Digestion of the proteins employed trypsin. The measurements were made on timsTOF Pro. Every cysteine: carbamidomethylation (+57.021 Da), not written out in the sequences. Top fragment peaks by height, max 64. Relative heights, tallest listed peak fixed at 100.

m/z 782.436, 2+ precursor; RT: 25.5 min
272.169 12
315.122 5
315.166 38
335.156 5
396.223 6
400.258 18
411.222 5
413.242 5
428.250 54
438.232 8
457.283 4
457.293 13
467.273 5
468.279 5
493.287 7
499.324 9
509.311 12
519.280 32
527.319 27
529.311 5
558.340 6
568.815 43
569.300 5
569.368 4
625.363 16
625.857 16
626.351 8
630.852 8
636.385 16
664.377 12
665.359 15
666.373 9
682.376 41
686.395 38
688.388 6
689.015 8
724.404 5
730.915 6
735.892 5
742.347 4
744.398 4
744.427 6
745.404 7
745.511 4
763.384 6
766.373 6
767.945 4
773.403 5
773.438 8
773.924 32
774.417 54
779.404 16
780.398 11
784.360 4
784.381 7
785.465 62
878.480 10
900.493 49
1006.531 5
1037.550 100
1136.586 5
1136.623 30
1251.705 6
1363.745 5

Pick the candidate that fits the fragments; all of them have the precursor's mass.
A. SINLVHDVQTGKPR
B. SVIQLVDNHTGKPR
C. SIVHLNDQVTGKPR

Option A, SINLVHDVQTGKPR. Series b and y, matched ions: 20 for A, 7 for B and 10 for C.

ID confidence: very high, 99%
Fragment matches: {"272.169": "y2", "315.166": "b3", "400.258": "a4", "411.222": "b4-NH3", "428.250": "b4", "457.293": "y4", "499.324": "a5", "509.311": "b5-H2O", "519.280": "y9^2", "527.319": "b5", "558.340": "y5", "568.815": "y10^2", "625.363": "y11^2", "636.385": "a6", "664.377": "b6", "682.376": "y12^2", "686.395": "y6", "773.438": "precursor-H2O^2", "773.924": "precursor-NH3^2", "779.404": "b7", "785.465": "y7", "878.480": "b8", "900.493": "y8", "1006.531": "b9", "1037.550": "y9", "1136.623": "y10", "1363.745": "y12"}